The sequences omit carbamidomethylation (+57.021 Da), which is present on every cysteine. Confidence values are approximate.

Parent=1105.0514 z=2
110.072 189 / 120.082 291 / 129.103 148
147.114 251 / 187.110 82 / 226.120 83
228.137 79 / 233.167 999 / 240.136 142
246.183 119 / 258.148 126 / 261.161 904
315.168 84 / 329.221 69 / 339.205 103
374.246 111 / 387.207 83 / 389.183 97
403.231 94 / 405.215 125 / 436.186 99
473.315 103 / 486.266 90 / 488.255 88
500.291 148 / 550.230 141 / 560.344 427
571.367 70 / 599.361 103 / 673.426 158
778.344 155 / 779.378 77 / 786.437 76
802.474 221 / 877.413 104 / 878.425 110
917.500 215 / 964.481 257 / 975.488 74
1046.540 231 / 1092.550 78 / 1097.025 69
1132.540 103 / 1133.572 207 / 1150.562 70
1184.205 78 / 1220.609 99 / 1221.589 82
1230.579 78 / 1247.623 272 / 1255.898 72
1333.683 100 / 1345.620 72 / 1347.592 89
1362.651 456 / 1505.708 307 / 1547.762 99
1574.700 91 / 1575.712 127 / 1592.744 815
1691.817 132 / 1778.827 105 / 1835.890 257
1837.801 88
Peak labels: [(147.114, "y1 +K"), (246.183, "y2 +V"), (473.315, "y4 +NL"), (560.344, "y5 +S"), (673.426, "y6 +I"), (802.474, "y7 +E"), (917.500, "y8 +D"), (1046.540, "y9 +E"), (1133.572, "y10 +S"), (1247.623, "y11 +N"), (1362.651, "y12 +D"), (1505.708, "y13 +E(+14.02)"), (1592.744, "y14 +S"), (1691.817, "y15 +V"), (1778.827, "y16 +S"), (1835.890, "y17 +G"), (261.161, "b2 +FI"), (374.246, "b3 +I"), (129.103, "y1-H2O"), (1230.579, "y11-NH3"), (1345.620, "y12-NH3"), (1575.712, "y14-NH3"), (500.291, "b5-H2O"), (599.361, "b6-H2O"), (233.167, "a2"), (187.110, "int. SV"), (228.137, "int. NL"), (240.136, "int. IGS-H2O"), (258.148, "int. IGS"), (315.168, "int. ISN"), (120.082, "immonium F")]
First choice: FIIGSVSE(+14.02)DNSEDEISNLVK
P(correct): 90%
Modifications: methylation on E8
Molecular formula: C95H153N23O37
Calculated monoisotopic mass: 2208.0798 Da
Intensity explained: 70%
Bond coverage: 17 of 19
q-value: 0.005
Protein's organism: Homo sapiens
Precursor neutral mass: 2208.088 Da
Stretches of unproven order: F1-I2, N17-L18

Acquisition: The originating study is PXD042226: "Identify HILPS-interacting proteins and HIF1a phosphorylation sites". Species: Homo sapiens. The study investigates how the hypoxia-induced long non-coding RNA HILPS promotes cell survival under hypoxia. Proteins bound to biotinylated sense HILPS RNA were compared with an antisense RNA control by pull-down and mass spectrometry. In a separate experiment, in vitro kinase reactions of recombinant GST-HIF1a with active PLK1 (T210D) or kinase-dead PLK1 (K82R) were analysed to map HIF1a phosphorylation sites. The sample: material: RNA pull-down eluate; treatment: bait: biotinylated sense HILPS RNA. Digested with trypsin. Peptides were fragmented with HCD and the spectra were recorded on Q Exactive.